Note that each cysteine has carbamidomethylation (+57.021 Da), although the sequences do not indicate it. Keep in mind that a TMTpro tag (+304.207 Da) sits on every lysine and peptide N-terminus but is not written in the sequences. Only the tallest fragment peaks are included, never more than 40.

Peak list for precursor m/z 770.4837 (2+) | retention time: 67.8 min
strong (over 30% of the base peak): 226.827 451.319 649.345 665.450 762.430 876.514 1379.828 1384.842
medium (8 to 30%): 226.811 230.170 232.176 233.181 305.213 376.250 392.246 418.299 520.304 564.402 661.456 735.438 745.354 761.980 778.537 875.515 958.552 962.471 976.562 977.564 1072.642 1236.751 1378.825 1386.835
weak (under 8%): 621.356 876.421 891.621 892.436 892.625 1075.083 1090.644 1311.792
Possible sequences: {"SQELLTIK": "almost certain, 99%"}
Modifications: only the fixed ones | Monoisotopic mass: 1538.9529 Da | Share of listed intensity explained: 42% | Protein: FHA domain-containing protein (Bd0473, Q6MQJ3) | Residues: 259-266 | Organism: Bdellovibrio bacteriovorus | Order not shown by the fragments: none
Fragment annotation: 305.213 -> tag ion, 392.246 -> b1, 451.319 -> y1, 520.304 -> b2, 564.402 -> y2, 621.356 -> a3, 649.345 -> b3, 665.450 -> y3, 762.430 -> b4, 778.537 -> y4, 875.515 -> b5, 891.621 -> y5, 892.625 -> y5 isotope, 958.552 -> b6-H2O, 976.562 -> b6

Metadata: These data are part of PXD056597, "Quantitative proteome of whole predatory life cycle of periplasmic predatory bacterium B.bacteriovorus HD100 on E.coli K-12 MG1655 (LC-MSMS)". Origin (species): Bdellovibrio bacteriovorus HD100. Recorded for this sample: strain: HD100 and K-12 MG1655; material: cell pellet; genotype: wild type; medium: Ca/HEPES buffer. Protein digestion was performed with trypsin. Mass spectrometer used: Orbitrap Fusion Lumos.